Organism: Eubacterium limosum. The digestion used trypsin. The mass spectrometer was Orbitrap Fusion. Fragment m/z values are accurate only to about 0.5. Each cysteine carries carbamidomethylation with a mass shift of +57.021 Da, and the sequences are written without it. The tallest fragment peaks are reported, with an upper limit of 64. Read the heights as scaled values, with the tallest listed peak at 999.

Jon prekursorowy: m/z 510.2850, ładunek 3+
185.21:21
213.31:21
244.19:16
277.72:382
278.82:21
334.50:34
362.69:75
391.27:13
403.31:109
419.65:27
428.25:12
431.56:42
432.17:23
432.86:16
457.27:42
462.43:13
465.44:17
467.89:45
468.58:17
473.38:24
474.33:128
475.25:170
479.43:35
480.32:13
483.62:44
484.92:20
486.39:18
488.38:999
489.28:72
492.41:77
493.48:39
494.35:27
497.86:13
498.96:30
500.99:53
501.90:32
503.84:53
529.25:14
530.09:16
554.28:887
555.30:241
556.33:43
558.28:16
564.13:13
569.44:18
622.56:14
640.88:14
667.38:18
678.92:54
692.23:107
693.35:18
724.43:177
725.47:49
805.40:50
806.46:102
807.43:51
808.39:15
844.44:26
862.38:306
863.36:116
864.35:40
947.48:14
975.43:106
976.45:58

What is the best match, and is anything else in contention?
1. TALQDYLGLPVNPK, 99%

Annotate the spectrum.
277.72 (y5(2+)) | 362.69 (y7(2+)) | 403.31 (b7(2+)) | 457.27 (y4) | 488.38 (b9(2+)) | 500.99 (y9(2+)) | 554.28 (y5) | 555.30 (y5 isotope) | 678.92 (y12(2+)) | 692.23 (b6) | 693.35 (b6 isotope) | 724.43 (y7) | 725.47 (y7 isotope) | 805.40 (b7) | 844.44 (b8-18) | 862.38 (b8) | 863.36 (b8 isotope) | 975.43 (b9) | 976.45 (b9 isotope)

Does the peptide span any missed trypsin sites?
Count: 0.